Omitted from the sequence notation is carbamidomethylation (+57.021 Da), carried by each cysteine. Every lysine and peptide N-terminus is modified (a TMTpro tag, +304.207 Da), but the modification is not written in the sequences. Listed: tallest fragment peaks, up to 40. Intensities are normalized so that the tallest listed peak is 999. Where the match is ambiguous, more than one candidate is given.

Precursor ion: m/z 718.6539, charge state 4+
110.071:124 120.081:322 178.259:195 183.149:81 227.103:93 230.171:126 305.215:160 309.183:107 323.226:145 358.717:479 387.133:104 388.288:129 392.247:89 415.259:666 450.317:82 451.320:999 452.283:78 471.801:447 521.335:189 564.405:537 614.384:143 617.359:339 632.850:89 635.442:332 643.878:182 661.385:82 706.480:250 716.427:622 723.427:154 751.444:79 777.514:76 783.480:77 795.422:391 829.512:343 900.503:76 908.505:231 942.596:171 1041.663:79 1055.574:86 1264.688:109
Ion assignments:
* 451.32 = y(1)
* 564.41 = y(2)
* 635.44 = y(3)
* 706.48 = y(4)
* 777.51 = y(5)
* 1264.69 = y(9)
* 632.85 = y(9)++
* 392.25 = b(1)
* 617.36 = b(3)
* 716.43 = b(4)
* 829.51 = b(5)
* 942.60 = b(6)
* 1041.66 = b(7)
* 227.10 = internal-PE
* 387.13 = internal-PEC
* 120.08 = F immonium
* 305.22 = cleaved tag
Call: SPQVILVNM(+15.99)ASFPECTAAAIK, 90%
Mods: oxidation on M9; Molecular formula: C115[13C]14H213N27[15N]4O37S2; Mass error: +11.6 ppm; Matched intensity: 52%; Bond coverage: 12 of 20; Taxon: Mus musculus; Neutral mass: 2870.586 Da; Order not shown by the fragments: P2-Q3, N8-F12, P13-T16

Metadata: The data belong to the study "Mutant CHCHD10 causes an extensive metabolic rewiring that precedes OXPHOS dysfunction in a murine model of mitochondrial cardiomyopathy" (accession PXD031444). Sample source (organism): Mus musculus. Sample conditions: material: heart. The protein sample was treated with trypsin for digestion. The peptide ions were fragmented by HCD; the mass spectrometer was Orbitrap Fusion Lumos.